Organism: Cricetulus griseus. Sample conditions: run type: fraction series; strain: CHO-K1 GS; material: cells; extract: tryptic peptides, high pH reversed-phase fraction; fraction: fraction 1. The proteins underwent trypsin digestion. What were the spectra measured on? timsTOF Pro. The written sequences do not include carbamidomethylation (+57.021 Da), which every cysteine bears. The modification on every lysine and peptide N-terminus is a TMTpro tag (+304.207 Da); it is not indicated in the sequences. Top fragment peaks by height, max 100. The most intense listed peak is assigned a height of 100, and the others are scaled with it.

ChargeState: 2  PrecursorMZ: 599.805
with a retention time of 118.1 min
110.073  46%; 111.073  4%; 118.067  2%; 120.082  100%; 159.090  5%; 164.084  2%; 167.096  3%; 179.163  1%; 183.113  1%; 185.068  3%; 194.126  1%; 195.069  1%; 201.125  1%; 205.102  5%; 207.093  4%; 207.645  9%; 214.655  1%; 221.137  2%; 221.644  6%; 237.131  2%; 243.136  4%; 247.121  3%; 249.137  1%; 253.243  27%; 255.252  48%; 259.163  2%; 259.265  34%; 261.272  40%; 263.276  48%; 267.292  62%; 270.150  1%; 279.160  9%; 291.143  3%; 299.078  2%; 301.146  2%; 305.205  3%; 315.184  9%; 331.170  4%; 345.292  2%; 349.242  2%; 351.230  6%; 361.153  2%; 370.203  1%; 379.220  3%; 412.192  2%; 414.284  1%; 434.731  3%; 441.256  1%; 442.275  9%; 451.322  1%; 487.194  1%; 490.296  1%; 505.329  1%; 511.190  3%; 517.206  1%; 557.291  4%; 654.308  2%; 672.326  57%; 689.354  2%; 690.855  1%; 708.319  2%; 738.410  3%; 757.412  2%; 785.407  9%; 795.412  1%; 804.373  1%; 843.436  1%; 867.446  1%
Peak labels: {"442.275": "b1 +H", "557.291": "b2 +D", "672.326": "b3 +D", "785.407": "b4 +L", "654.308": "b3-H2O", "434.731": "b5-H2O 2+", "414.284": "a1", "757.412": "a4", "110.073": "Imm-H", "120.082": "Imm-F"}
Hits:
1) HDDLTFF (0.75)